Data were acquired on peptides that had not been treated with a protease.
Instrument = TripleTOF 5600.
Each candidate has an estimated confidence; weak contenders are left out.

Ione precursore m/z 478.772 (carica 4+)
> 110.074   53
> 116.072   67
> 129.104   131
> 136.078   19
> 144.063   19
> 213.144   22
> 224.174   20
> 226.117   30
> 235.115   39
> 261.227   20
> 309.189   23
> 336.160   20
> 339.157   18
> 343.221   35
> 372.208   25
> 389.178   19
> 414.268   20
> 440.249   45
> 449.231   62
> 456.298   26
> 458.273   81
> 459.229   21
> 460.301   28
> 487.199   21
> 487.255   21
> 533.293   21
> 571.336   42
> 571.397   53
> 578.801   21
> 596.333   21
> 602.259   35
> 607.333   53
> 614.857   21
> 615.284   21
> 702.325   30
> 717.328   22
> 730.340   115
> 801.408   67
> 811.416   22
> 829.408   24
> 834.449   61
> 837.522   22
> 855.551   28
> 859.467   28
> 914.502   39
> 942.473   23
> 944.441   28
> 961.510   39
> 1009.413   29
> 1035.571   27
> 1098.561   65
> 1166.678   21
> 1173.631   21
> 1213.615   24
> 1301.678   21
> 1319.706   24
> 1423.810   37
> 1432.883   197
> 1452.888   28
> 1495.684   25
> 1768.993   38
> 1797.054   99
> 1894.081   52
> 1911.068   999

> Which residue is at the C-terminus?
It is proline (P).

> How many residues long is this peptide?
Length: 17 residues.

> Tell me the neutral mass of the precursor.
The value is 1911.059 Da, the product of (m/z − 1.00728) and 4.

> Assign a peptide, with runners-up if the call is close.
#1 DTKLIKGVIVDKDFSHP (confidence 99%)

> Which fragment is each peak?
110.074 → immonium H
116.072 → y1
235.115 → y4-H2O++
440.249 → b4-H2O
458.273 → b4
487.199 → internal DFSH
571.336 → b5
578.801 → y10++
602.259 → y5
607.333 → y11++
730.340 → y6
837.522 → b8-H2O
855.551 → b8
944.441 → y8
1213.615 → y11
1768.993 → a16
1797.054 → b16

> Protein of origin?
T-complex protein 1 subunit epsilon (CCT5, P48643), residues 221 to 237.

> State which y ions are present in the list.
y1, y5, y6, y8, y10 and y11.